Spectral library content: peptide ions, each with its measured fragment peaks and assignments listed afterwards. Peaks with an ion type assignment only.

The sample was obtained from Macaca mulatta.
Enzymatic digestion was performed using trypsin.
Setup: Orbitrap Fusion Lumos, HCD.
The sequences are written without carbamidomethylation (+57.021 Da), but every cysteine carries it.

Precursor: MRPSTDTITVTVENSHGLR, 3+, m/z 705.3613
173.129/38 int. TV-CO
175.119/18 y(1)
201.124/16 int. TV
271.124/17 b(2)-NH3
288.148/16 b(2)
345.227/17 y(3)
395.185/18 b(7)++
442.720/14 b(8)-H2O++
451.729/10 b(8)++
482.284/18 y(4)
493.246/40 b(9)-H2O++
502.251/46 b(9)++
506.765/16 y(9)++
542.779/15 b(10)-H2O++
569.318/32 y(5)
593.305/17 b(11)-H2O++
602.310/22 b(11)++
683.364/37 y(6)
688.313/33 b(6)
771.347/16 b(7)-H2O
789.364/88 b(7)
812.407/85 y(7)
874.452/24 a(8)
902.447/71 b(8)
911.474/56 y(8)
975.495/12 a(9)
985.487/52 b(9)-H2O
1003.496/64 b(9)
1012.525/100 y(9)
1102.568/28 b(10)
1111.593/36 y(10)
1185.607/21 b(11)-H2O
1203.610/20 b(11)
1212.654/26 y(11)
Certainty: 0.99

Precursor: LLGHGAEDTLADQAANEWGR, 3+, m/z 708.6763
159.092/5 imm. W
175.119/10 y(1)
187.072/7 int. AD
199.181/8 a(2)
232.141/22 y(2)
244.094/15 int. DQ
315.131/15 int. ADQ
386.170/7 int. ADQA
401.196/6 y(3)-NH3
418.221/30 y(3)
421.256/5 b(4)
438.716/14 b(9)-H2O++
447.723/13 b(9)++
457.218/5 y(8)-H2O++
457.715/6 y(8)-NH3++
495.259/9 b(10)-H2O++
504.266/6 b(10)++
539.784/5 b(11)++
547.265/15 y(4)
549.315/7 b(6)
597.293/13 b(12)++
644.282/7 y(5)-NH3
661.309/53 y(5)
678.360/8 b(7)
687.831/5 b(14)-H2O++
696.844/7 b(14)++
715.318/8 y(6)-NH3
732.345/100 y(6)
786.362/7 y(7)-NH3
793.383/16 b(8)
803.382/98 y(7)
876.423/46 b(9)-H2O
894.433/64 b(9)
914.414/25 y(8)-NH3
931.444/25 y(8)
979.520/5 a(10)
989.508/13 b(10)-H2O
1007.517/32 b(10)
1029.448/10 y(9)-NH3
1046.464/36 y(9)
1060.543/5 b(11)-H2O
1078.553/18 b(11)
1117.515/45 y(10)
1193.583/20 b(12)
1321.643/5 b(13)
Certainty: 0.99

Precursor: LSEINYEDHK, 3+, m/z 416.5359
129.103/10 y(1)-H2O
136.076/55 imm. Y
147.113/11 y(1)
173.129/26 a(2)
183.113/12 b(2)-H2O
189.088/69 int. SE-CO
199.072/8 int. SE-H2O
201.124/16 b(2)
217.083/100 int. SE
228.135/13 int. IN
253.094/12 int. DH
266.162/20 y(2)-H2O
284.173/63 y(2)
312.157/16 b(3)-H2O
330.168/18 b(3)
381.188/8 y(3)-H2O
382.138/7 int. EDH
399.200/24 y(3)
403.180/8 y(6)++
451.210/7 y(7)-NH3++
459.721/12 y(7)++
510.232/16 y(4)-H2O
515.240/8 y(8)-H2O++
515.738/9 y(8)-H2O++ iso1
528.244/37 y(4)
545.200/7 int. YEDH
567.759/9 y(9)++
673.297/11 y(5)-H2O
691.308/58 y(5)
787.342/15 y(6)-H2O
788.328/28 y(6)-NH3
805.351/92 y(6)
901.411/14 y(7)-NH3
918.434/49 y(7)
Certainty: 0.99